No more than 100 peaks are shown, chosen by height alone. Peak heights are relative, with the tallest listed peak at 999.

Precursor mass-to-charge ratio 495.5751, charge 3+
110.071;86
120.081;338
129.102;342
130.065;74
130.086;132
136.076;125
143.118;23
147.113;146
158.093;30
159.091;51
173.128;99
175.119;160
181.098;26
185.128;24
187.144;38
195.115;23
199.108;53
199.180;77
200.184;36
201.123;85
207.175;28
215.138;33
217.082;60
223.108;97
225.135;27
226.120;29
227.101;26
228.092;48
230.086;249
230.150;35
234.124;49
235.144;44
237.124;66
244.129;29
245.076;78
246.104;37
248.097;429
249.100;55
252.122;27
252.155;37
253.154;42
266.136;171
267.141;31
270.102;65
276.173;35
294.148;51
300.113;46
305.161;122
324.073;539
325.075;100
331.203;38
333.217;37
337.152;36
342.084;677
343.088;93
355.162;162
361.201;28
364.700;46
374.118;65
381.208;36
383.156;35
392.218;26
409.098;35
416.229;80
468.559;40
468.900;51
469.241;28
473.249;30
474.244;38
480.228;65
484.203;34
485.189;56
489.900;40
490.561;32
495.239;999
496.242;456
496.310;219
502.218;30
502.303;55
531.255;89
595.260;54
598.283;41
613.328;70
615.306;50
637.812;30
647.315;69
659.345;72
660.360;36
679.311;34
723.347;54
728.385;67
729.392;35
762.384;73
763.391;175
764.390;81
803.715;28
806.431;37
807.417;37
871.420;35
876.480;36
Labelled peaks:
147.113  y1
294.148  y2
480.228  y3
595.260  y4
723.347  y5
244.129  b2
502.218  b4
615.306  b5
129.102  y1-18
130.086  y1-17
230.150  y2-64
416.229  y3-64
531.255  y4-64
226.120  b2-18
227.101  b2-17
355.162  b3-18
484.203  b4-18
485.189  b4-17
598.283  b5-17
474.244  precursor-64(3+)
489.900  precursor-17(3+)
120.081  immonium F
159.091  immonium W
Best candidate: KDEELFKDWM(+15.99)K, 0.99
PTMs: oxidation on M10
Error: +1.2 ppm
Share of listed intensity explained: 21%
Bonds covered: 8 of 10
Species: Drosophila melanogaster
Stretches of unproven order: K1-D2

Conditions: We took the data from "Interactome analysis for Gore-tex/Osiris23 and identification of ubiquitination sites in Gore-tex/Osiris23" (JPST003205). Biological source: Drosophila melanogaster. Conditions of this sample: strain: Schneider 2 (S2) cells; material: cultured cells; medium: Sf-900II serum-free medium. Digested with trypsin.